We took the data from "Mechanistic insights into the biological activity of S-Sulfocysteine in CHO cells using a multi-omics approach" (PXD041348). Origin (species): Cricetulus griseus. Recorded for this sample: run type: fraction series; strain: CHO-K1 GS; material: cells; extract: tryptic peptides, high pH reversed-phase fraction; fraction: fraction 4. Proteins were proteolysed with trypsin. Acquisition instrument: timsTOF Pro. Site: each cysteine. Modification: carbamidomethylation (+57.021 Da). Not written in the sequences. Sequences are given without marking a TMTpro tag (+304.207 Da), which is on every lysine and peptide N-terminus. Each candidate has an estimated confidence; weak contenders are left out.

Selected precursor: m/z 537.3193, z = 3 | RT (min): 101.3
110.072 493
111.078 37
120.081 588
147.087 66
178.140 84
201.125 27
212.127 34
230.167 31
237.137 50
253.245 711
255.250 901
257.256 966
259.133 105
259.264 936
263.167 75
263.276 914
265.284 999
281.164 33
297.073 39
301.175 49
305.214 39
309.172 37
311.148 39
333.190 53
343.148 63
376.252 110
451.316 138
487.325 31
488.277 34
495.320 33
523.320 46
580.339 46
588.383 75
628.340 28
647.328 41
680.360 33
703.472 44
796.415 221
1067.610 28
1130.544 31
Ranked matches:
1. AFGTDILHK | favoured
Fragment ions: 110.072 immonium H, 120.081 immonium F, 305.214 intact tag, 376.252 b1, 451.316 y1, 495.320 a2, 523.320 b2, 580.339 b3, 588.383 y2, 796.415 b5